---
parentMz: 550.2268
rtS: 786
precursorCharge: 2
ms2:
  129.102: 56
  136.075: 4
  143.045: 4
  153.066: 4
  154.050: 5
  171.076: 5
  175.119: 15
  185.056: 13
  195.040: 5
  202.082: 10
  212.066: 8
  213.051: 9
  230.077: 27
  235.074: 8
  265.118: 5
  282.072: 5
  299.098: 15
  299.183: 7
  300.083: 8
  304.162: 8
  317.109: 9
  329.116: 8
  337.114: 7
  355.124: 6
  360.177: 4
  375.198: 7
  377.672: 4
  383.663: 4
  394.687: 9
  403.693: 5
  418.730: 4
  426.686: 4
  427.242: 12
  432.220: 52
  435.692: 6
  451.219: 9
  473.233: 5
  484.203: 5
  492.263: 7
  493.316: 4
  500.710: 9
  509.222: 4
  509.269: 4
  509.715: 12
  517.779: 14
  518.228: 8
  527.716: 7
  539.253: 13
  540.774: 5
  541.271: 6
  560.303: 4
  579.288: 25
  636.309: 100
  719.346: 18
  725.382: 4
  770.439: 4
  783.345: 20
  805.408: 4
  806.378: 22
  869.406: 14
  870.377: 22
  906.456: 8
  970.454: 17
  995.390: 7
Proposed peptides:
- DNSM(+15.99)GFGAER, very strong, 99%
Modifications: oxidation on M4 | Molecular formula: C43H66N14O18S | Error: -0.9 ppm | Matched intensity: 56% | Backbone bonds with an ion: 8 of 9 | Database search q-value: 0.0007 | From protein: Cold shock domain-containing protein E1 (CSDE1, O75534)
Fragment matches:
175.12: y1
304.16: y2
375.20: y3
432.22: y4
579.29: y5
636.31: y6
783.35: y7
870.38: y8
435.69: y8^2+
230.08: b2
317.11: b3
719.35: y7-CH4SO
383.66: y7-NH3^2+
806.38: y8-CH4SO
403.69: y8-CH4SO^2+
426.69: y8-H2O^2+
484.20: y9-NH3^2+
212.07: b2-H2O
213.05: b2-NH3
299.10: b3-H2O
300.08: b3-NH3
202.08: a2
518.23: precursor-CH4SO^2+
235.07: internal SM(+15.99)
Probably co-isolated: KTSDKPLM(+15.99)Y (2+, m/z 549.78): y2 329.12, y4 539.25, b5 560.30, b7 770.44, y7 869.41, y8 970.45

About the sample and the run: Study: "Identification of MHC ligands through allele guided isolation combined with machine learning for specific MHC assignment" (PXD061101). Organism: Homo sapiens. Recorded for this sample: strain: LP-1; material: cell line MHC class I immunopeptides; extract: 50% acetonitrile C18 elution. The peptides went into the measurement without being digested by a protease. MS2 spectra: HCD, acquired on Q Exactive.